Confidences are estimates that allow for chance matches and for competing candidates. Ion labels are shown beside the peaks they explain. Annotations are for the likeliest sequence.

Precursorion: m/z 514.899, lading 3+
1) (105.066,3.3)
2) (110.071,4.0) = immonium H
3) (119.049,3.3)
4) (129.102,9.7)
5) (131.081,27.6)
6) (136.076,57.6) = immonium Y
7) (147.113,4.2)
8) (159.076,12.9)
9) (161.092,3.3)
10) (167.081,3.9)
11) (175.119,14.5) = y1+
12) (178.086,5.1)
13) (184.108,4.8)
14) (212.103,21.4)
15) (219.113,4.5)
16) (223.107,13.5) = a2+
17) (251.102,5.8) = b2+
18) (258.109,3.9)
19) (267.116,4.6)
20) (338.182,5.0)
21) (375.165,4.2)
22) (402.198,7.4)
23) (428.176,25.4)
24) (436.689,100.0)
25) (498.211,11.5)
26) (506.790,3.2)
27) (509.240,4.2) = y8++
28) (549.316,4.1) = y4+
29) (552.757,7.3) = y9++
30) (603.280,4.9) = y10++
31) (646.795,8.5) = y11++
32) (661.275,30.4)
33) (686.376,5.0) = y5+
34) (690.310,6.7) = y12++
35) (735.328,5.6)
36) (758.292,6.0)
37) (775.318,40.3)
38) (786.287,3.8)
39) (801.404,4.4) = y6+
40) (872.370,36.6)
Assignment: YSSTSSEDHQFVR
Conf.: 0.99
PTMs: none
Chemical formula: C65H95N19O25
Calculated monoisotopic mass: 1541.6746 Da
Matched intensity: 26%
Stretches of unproven order: S6-E7, Q10-V12

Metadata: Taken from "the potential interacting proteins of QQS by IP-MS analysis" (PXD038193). The analysed material came from Arabidopsis thaliana. Conditions of this sample: material: anthers; time: flower stage 12-15; genotype: QQS overexpression (35S:QQS-Flag); extract: anti-FLAG immunoprecipitation. The digest was prepared with trypsin. These are HCD spectra acquired on LTQ.